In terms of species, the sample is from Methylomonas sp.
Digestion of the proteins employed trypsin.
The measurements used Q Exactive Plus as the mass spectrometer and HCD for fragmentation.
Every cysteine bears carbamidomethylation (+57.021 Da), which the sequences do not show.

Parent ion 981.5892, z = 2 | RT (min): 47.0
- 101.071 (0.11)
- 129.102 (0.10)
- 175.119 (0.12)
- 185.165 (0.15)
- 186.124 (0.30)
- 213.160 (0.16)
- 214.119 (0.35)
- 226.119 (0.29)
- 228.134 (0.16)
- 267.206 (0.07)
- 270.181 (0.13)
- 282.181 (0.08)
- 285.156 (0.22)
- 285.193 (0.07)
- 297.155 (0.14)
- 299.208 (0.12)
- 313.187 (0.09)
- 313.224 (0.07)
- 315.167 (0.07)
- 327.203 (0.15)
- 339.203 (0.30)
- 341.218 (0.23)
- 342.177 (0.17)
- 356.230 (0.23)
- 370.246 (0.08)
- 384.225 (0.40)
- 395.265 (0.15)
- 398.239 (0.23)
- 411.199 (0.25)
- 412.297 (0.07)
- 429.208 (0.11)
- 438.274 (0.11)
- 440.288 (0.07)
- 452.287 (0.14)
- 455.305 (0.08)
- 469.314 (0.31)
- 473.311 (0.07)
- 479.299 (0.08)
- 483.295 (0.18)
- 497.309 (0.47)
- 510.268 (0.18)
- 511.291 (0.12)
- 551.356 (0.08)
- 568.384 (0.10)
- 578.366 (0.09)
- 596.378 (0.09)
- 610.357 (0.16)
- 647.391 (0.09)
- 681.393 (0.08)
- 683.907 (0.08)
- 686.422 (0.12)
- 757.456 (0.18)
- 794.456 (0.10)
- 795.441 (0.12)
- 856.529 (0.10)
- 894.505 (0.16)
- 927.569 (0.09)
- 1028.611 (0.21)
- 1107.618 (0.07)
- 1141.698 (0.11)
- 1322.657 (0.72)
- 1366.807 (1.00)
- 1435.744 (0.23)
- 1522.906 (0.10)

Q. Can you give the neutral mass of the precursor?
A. (m/z − 1.00728) × 2 = 1961.164 Da.

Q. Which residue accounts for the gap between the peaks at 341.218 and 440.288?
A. The peaks are 99.070 apart, matching valine (V) with residue mass 99.068.

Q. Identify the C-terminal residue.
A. Lysine (K).

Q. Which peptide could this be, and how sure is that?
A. IVAGVGVPQITAVANVAAALK
Chance of being right: 0.99

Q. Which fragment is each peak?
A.
m/z 473.311: y5
m/z 686.422: y7
m/z 757.456: y8
m/z 856.529: y9
m/z 927.569: y10
m/z 1028.611: y11
m/z 1141.698: y12
m/z 1366.807: y14
m/z 683.907: y14 2+
m/z 1522.906: y16
m/z 213.160: b2
m/z 341.218: b4
m/z 440.288: b5
m/z 497.309: b6
m/z 596.378: b7
m/z 129.102: y1-H2O
m/z 313.224: y3-H2O
m/z 479.299: b6-H2O
m/z 578.366: b7-H2O
m/z 185.165: a2
m/z 469.314: a6
m/z 568.384: a7
m/z 214.119: internal GVG
m/z 228.134: internal VAG
m/z 285.156: internal VAN
m/z 313.187: internal GVGV
m/z 327.203: internal VAGV
m/z 339.203: internal PQI
m/z 384.225: internal VANV
m/z 438.274: internal VPQI
m/z 511.291: internal PQITA
m/z 610.357: internal PQITAV
m/z 101.071: imm. Q

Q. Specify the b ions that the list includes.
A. b2, b4, b5, b6 and b7.

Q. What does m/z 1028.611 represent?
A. The identity of the m/z 1028.611 peak is y11: the last 11 residues (TAVANVAAALK), charge 1+.

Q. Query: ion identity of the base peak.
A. Peak m/z 1366.807 -> y14: the last 14 residues (PQITAVANVAAALK), charge 1+.